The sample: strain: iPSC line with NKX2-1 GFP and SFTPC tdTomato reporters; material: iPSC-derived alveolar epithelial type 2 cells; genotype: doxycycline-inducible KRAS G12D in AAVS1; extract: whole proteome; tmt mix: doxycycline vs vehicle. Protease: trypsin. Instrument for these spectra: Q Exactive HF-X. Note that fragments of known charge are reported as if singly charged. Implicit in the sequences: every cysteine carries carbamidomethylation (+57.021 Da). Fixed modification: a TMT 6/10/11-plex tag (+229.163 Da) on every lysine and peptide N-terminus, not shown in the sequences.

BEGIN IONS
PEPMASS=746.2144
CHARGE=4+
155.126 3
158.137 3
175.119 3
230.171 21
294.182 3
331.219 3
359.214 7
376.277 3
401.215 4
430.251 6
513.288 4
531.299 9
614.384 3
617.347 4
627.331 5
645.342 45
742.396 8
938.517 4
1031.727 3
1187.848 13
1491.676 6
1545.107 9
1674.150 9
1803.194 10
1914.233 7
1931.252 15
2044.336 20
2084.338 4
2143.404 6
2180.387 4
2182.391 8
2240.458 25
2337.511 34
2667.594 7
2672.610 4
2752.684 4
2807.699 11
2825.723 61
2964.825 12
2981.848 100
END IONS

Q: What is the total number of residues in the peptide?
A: The peptide has 16 residues.

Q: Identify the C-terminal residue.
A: K = lysine.

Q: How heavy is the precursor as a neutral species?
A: 2980.828 Da, from (m/z − 1.00728) × 4.

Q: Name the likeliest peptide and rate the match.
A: EATNPPVIQEEKPKKK, 0.99

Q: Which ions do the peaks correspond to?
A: 376.277 y1, 1187.848 y4, 1545.107 y5, 1674.150 y6, 1803.194 y7, 1931.252 y8, 2044.336 y9, 2143.404 y10, 2240.458 y11, 2337.511 y12, 359.214 b1, 430.251 b2, 531.299 b3, 645.342 b4, 742.396 b5, 938.517 b7, 1914.233 y8-NH3, 513.288 b3-H2O, 627.331 b4-H2O, 331.219 a1, 617.347 a4, 2981.848 precursor, 294.182 PPV internal, 230.171 whole tag

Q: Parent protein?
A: Protein disulfide-isomerase A3 (PDIA3, P30101), residues 483 to 498.

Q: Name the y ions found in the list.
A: y1, y4, y5, y6, y7, y8, y9, y10, y11 and y12.

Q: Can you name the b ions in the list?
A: b1, b2, b3, b4, b5 and b7.